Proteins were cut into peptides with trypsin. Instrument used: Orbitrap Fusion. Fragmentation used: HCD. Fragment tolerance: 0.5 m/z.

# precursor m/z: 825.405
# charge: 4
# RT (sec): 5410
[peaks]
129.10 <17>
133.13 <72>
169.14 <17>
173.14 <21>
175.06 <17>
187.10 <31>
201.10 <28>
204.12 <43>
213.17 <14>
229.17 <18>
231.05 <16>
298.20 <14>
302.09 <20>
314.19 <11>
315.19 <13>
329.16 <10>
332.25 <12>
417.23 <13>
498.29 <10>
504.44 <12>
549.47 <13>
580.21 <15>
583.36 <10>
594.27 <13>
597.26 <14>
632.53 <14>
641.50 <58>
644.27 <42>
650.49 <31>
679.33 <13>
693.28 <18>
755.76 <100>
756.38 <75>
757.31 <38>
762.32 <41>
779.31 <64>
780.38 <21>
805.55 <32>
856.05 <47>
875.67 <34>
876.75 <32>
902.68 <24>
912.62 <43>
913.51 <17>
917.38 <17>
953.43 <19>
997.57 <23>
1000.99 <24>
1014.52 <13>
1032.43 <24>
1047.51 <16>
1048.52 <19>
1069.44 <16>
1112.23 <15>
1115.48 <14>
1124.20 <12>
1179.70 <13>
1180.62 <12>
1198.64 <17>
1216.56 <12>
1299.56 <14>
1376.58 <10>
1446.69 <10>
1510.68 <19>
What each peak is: y8 917.38 | y9 +N[Deamidated] 1032.43 | y10 +F 1179.70 | y13 +PAY 1510.68 | y13^2+ 755.76 | y14^2+ +V 805.55 | y15^2+ +T 856.05 | y16^2+ +I 912.62 | y18^2+ +AV 997.57 | b2 +TA 173.14 | b4 +ED 417.23 | b5 +Y 580.21 | b6 +L 693.28 | b13 1376.58 | y1-H2O 129.10 | y2-NH3 231.05 | y9-H2O 1014.52 | a10 1047.51 | y10 isotope 1180.62
Best match: TAEDYLGEPVTEAVITVPAYFN[Deamidated]DAQRQATK - 0.85 / TAEDYLGEPVTEAVITVPAYFNDAQRQ[Deamidated]ATK - 0.05 / TAEDYLGEPVTEAVITVPAYFNDAQ[Deamidated]RQATK - 0.05
Mods: deamidation on N22 | Explained intensity: 31% | Cleavages seen: 13 of 29 | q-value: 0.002 | Measured neutral mass: 3297.591 Da